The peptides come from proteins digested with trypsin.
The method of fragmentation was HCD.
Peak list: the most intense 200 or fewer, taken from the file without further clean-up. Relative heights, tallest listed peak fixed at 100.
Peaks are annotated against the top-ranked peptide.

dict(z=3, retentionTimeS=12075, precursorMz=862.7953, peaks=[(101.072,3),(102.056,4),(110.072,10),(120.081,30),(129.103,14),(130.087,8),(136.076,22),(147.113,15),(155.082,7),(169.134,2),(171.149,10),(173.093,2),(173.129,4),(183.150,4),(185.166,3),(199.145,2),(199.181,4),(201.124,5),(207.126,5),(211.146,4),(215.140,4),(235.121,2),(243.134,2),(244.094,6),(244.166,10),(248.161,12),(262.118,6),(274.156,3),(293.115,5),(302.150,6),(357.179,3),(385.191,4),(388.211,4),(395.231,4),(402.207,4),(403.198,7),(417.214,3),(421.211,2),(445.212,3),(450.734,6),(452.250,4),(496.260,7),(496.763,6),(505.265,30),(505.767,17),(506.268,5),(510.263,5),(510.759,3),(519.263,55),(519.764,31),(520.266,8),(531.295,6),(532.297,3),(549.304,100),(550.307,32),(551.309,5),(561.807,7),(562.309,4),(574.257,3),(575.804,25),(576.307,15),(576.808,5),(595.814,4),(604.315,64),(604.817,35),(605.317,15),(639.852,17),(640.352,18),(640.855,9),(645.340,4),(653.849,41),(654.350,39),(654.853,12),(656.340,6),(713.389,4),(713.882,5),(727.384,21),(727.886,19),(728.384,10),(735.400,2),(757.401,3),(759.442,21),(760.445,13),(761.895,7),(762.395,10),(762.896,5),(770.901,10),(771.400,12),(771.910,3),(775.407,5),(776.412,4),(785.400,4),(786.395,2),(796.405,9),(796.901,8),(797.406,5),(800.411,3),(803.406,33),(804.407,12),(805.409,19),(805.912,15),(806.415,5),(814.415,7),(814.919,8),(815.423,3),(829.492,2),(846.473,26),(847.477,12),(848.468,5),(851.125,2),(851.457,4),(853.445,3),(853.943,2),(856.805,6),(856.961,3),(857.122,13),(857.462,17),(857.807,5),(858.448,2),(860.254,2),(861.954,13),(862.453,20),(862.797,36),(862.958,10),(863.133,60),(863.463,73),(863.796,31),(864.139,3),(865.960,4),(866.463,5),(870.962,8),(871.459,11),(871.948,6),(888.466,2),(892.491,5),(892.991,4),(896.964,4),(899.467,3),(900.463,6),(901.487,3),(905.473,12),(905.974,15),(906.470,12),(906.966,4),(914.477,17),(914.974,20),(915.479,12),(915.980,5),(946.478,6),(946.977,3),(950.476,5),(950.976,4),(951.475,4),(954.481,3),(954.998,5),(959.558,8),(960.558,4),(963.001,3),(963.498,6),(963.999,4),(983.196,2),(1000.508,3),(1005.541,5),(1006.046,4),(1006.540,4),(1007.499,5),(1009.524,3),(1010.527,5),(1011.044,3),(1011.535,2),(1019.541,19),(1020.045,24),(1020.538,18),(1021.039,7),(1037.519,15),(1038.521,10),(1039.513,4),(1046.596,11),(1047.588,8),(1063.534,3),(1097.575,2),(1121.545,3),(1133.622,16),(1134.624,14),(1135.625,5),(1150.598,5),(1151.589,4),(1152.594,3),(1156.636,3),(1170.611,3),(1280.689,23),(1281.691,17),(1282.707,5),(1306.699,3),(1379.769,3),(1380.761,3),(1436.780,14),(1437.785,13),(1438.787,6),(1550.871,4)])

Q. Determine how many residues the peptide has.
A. 23 residues long.

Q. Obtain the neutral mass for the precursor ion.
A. 2585.364 Da, found by subtracting 1.00728 from the m/z and multiplying the difference by 3.

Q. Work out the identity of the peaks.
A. 147.113 is y1 +K, 248.161 is y2 +T, 395.231 is y3 +F, 452.250 is y4 +G, 549.304 is y5 +P, 759.442 is y7 +PI, 846.473 is y8 +S, 959.558 is y9 +L, 1046.596 is y10 +S, 1133.622 is y11 +S, 1280.689 is y12 +F, 1379.769 is y13 +V, 1436.780 is y14 +G, 892.491 is y17++ +PHL, 243.134 is b2 +EL, 656.340 is b5 +QRE, 803.406 is b6 +F, 402.207 is b6++, 900.463 is b7 +P, 450.734 is b7++, 1037.519 is b8 +H, 519.263 is b8++, 1150.598 is b9 +L, 575.804 is b9++, 604.315 is b10++ +G, 1306.699 is b11 +V, 653.849 is b11++, 727.384 is b12++ +F, 770.901 is b13++ +S, 814.415 is b14++ +S, 870.962 is b15++ +L, 914.477 is b16++ +S, 963.001 is b17++ +P, 1019.541 is b18++ +I, 129.103 is y1-H2O, 130.087 is y1-NH3, 531.295 is y5-H2O, 510.263 is b4-NH3, 785.400 is b6-H2O, 645.340 is b11-NH3++, 761.895 is b13-H2O++, 805.409 is b14-H2O++, 905.473 is b16-H2O++, 954.481 is b17-NH3++, 102.056 is a1, 215.140 is a2, 775.407 is a6, 1009.524 is a8, 857.122 is prec-NH3+++, 862.797 is prec+++, 155.082 is int PG, 173.129 is int SL-CO, 183.150 is int PI-CO, 201.124 is int SL, 207.126 is int PH-CO, 211.146 is int PI, 235.121 is int PH, 302.150 is int PGF, 403.198 is int PGFT, 421.211 is int VFSS, 101.072 is imm Q, 110.072 is imm H, 120.081 is imm F, 519.764 is b8++ M+1, 520.266 is b8++ M+2, 532.297 is y5-H2O M+1, 550.307 is y5 M+1, 551.309 is y5 M+2, 576.307 is b9++ M+1, 576.808 is b9++ M+2, 604.817 is b10++ M+1, 605.317 is b10++ M+2, 654.350 is b11++ M+1, 654.853 is b11++ M+2, 727.886 is b12++ M+1, 728.384 is b12++ M+2, 760.445 is y7 M+1, 762.395 is b13-H2O++ M+1, 762.896 is b13-H2O++ M+2, 771.400 is b13++ M+1, 776.412 is a6 M+1, 804.407 is b6 M+1, 805.912 is b14-H2O++ M+1, 806.415 is b14-H2O++ M+2, 814.919 is b14++ M+1, 815.423 is b14++ M+2, 847.477 is y8 M+1, 857.462 is prec-NH3+++ M+1, 863.133 is prec+++ M+1, 863.463 is prec+++ M+2, 863.796 is prec+++ M+3, 871.459 is b15++ M+1, 892.991 is y17++ M+1, 905.974 is b16-H2O++ M+1, 906.470 is b16-H2O++ M+2, 906.966 is b16-H2O++ M+3, 914.974 is b16++ M+1, 915.479 is b16++ M+2, 915.980 is b16++ M+3, 960.558 is y9 M+1, 963.498 is b17++ M+1, 963.999 is b17++ M+2, 1020.045 is b18++ M+1, 1020.538 is b18++ M+2, 1021.039 is b18++ M+3, 1038.521 is b8 M+1, 1134.624 is y11 M+1, 1135.625 is y11 M+2, 1281.691 is y12 M+1, 1380.761 is y13 M+1, 1437.785 is y14 M+1, 1438.787 is y14 M+2

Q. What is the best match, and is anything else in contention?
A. ELQREFPHLGVFSSLSPIPGFTK [0.99]

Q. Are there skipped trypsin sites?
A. 1, on the C-terminal side of R4.